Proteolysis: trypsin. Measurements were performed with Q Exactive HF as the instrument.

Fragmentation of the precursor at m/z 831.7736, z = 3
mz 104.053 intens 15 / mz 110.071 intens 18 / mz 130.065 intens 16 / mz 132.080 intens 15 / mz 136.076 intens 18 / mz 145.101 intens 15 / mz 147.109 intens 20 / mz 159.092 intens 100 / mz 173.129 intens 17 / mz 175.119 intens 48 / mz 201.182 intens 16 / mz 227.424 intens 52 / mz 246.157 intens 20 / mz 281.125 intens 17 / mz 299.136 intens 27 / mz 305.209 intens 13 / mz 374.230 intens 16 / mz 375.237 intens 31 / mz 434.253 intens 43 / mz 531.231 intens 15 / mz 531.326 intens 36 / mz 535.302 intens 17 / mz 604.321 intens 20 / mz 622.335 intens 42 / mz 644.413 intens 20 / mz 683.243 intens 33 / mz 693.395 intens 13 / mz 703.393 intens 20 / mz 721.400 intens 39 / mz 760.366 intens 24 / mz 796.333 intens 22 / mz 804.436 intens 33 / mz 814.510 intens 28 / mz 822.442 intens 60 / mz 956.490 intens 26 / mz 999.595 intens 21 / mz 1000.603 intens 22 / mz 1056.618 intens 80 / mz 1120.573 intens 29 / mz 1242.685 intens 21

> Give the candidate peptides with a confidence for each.
[iTRAQ8plex]-ETSVTPSNMWGGQGLLGVSIR 99%

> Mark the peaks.
y1 175.119; y3 375.237; y5 531.326; y6 644.413; y8 814.510; y10 999.595; y11 1056.618; y12 1242.685; b1 434.253; b2 535.302; b3 622.335; b4 721.400; b5 822.442; b8 1120.573; b3-18 604.321; b4-18 703.393; b5-18 804.436; int. PSN-18 281.125; int. PSN 299.136; imm. M 104.053; imm. W 159.092; y10 isotope 1000.603

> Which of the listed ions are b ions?
b1, b2, b3, b4, b5 and b8.

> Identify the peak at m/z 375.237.
The ion y3 accounts for m/z 375.237: the last 3 residues (SIR), charge 1+.

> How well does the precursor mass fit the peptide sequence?
The calculated m/z is 831.7739, so the error is -0.4 ppm.